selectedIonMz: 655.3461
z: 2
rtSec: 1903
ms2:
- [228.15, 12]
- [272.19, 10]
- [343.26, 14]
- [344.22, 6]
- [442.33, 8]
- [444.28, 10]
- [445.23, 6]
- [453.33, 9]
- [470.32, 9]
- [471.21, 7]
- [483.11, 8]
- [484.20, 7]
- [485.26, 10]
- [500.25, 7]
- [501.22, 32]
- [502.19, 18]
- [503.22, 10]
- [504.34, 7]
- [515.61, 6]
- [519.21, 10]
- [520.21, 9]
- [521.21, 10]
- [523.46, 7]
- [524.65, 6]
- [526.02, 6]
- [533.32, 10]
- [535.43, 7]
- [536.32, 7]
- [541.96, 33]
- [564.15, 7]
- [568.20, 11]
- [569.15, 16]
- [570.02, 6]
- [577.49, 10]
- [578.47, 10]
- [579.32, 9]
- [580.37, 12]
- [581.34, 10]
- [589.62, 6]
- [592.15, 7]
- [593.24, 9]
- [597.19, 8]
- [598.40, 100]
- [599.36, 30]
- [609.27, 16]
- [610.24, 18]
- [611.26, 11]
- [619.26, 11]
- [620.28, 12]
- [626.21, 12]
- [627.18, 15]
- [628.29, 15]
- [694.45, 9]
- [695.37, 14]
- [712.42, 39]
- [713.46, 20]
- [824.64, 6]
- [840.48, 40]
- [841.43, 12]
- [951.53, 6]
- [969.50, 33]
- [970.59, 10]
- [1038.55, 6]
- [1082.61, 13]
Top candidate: SREAGPSGPNIPK
ID confidence: fair, 75%
Observed mass: 1308.678 Da
Ion assignments:
| m/z | ion |
|---|---|
| 598.40 | b6+ |
| 712.42 | y7+ |
| 501.22 | b5+ |
| 599.36 | b6+ isotope |
| 713.46 | y7+ isotope |
| 695.37 | y7-NH3+ |
| 580.37 | b6-H2O+ |
| 568.20 | y5+ |
| 444.28 | b4+ |
| 694.45 | y7-H2O+ |
| 453.33 | y4-H2O+ |
| 483.11 | b5-H2O+ |
| 1038.55 | a11+ |

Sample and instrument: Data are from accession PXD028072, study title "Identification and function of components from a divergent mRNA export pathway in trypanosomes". Organism of origin: Trypanosoma cruzi Dm28c. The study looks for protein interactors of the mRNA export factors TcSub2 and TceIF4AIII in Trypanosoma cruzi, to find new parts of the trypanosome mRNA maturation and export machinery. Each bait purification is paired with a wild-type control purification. Sample conditions: strain: Dm28c; genotype: wild type. Digestion of the proteins employed trypsin. The data come from LTQ Orbitrap XL ETD. MS2 resolution: low (0.5 m/z tolerance).